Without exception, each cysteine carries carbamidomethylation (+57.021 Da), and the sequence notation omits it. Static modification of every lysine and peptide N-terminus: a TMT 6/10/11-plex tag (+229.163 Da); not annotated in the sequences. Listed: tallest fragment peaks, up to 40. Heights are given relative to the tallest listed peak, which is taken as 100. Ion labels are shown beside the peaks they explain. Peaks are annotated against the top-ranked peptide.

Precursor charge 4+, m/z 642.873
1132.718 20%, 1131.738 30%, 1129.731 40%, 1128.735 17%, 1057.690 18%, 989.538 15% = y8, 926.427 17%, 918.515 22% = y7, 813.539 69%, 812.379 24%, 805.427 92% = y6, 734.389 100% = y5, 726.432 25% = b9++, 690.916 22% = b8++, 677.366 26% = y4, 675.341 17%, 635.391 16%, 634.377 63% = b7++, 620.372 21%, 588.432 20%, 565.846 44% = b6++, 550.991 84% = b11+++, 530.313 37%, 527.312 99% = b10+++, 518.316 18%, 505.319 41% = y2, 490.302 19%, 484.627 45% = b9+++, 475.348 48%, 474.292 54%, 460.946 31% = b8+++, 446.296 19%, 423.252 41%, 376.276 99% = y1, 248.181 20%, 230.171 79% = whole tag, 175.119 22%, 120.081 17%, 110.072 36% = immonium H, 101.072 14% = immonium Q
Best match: KEELATHLAQAIAGGDEK, confident
Mods: only the fixed ones
Formula: C104[13C]12H193N26[15N]3O35
Intensity explained: 61%
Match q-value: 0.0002
Protein: Sharpin (Sharpin, Q9EQL9)
Protein positions: 169-186
Organism: Rattus norvegicus
Order not shown by the fragments: K1-T6, G15-D16

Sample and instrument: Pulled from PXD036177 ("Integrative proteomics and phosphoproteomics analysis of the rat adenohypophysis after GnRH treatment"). Species sampled: Rattus norvegicus. Conditions of this sample: material: adenohypophysis; multiplexed conditions: negative control and GnRH (gonadorelin) treated. The proteins were cleaved with trypsin. The fragmentation method was HCD, and the measurements were made on Q Exactive HF.